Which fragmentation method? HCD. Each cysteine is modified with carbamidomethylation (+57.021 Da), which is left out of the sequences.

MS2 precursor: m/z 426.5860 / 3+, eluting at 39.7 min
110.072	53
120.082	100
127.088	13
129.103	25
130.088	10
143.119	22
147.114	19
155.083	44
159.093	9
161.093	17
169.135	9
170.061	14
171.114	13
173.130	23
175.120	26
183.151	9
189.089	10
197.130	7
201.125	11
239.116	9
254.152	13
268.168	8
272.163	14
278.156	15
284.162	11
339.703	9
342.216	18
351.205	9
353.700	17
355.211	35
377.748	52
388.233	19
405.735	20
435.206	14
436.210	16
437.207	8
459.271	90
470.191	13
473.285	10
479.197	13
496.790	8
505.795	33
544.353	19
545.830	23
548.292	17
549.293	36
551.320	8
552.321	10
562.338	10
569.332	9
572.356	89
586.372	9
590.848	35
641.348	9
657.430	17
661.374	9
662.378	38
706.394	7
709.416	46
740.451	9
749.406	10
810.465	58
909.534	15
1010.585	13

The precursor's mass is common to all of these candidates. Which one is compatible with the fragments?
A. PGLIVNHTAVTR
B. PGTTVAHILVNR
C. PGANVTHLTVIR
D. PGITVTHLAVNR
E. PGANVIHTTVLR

D. Matched fragment ions of the b and y series: 8 for A, 6 for B, 5 for C, 19 for D and 5 for E.

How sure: 0.99
Marked peaks:
110.072 Imm-H
127.088 a2
143.119 int GI-CO
155.083 b2
171.114 int GI
173.130 int TV-CO
175.120 y1
201.125 int TV
239.116 int TH
254.152 int GIT-H2O
268.168 b3
272.163 int GIT
351.205 b4-H2O
353.700 b7++
355.211 y6++
388.233 y3
405.735 y7++
459.271 y4
496.790 y9-H2O++
505.795 y9++
551.320 b6-H2O
552.321 b11++
562.338 y10++
569.332 b6
572.356 y5
590.848 y11++
706.394 b7
709.416 y6
810.465 y7
909.534 y8
1010.585 y9